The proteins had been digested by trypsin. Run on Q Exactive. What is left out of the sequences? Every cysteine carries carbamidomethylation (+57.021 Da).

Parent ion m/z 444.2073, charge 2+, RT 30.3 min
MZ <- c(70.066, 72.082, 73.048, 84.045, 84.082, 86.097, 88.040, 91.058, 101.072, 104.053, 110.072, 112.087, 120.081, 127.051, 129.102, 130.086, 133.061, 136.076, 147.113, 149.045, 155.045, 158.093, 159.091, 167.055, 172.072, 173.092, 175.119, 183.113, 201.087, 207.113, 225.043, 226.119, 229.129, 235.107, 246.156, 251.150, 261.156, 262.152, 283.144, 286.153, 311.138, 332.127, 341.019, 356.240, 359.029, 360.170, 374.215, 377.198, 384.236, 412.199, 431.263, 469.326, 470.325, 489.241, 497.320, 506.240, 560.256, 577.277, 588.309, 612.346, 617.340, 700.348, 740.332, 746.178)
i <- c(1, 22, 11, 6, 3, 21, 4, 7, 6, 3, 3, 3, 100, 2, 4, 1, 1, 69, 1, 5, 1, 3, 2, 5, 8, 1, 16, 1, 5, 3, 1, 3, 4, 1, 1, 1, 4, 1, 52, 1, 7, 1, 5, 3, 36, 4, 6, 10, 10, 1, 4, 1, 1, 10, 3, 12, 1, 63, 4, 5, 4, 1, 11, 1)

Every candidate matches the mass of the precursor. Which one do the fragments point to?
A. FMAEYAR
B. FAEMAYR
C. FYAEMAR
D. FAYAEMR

C
Matching the b and y ions to the spectrum gives 3 for A, 2 for B, 7 for C and 3 for D.

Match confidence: very high
Labelled peaks: 84.045 immonium E-H2O, 104.053 immonium M, 112.087 immonium R-NH3, 120.081 immonium F, 136.076 immonium Y, 158.093 y1-NH3, 173.092 internal-AE-CO, 175.119 y1, 201.087 internal-AE, 207.113 internal-YA-CO, 229.129 y2-NH3, 235.107 internal-YA, 246.156 y2, 283.144 a2, 311.138 b2, 332.127 internal-AEM, 360.170 y3-NH3, 377.198 y3, 506.240 y4, 560.256 y5-NH3, 577.277 y5, 740.332 y6